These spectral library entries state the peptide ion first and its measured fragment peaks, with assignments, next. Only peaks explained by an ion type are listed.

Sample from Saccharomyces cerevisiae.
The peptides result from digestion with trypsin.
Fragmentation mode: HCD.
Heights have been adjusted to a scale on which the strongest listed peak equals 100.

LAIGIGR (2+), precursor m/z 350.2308
```
157.134  73 = a2
175.120  22 = y1
185.129  36 = b2
215.116  15 = y2-NH3
402.248  97 = y4
515.332  100 = y5
569.342  71 = y6-NH3
586.372  72 = y6
```
Confidence: 95%

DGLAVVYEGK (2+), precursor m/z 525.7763
```
129.103  94 = y1-H2O
130.087  100 = y1-NH3
136.076  62 = immonium Y
147.113  67 = y1
204.136  23 = y2
258.148  18 = a3
286.142  39 = b3
333.179  21 = y3
496.241  29 = y4
595.311  40 = y5
694.384  24 = y6
765.417  38 = y7
```
Confidence: 90%

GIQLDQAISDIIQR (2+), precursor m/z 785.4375
```
101.072  78 = immonium Q
143.119  62 = a2
171.113  45 = b2
175.121  50 = y1
299.173  75 = b3
529.347  33 = y4
731.405  86 = y6
844.489  58 = y7
915.536  75 = y8
1026.562  25 = y9-NH3
1043.592  58 = y9
1158.622  100 = y10
1271.699  50 = y11
```
Confidence: 99%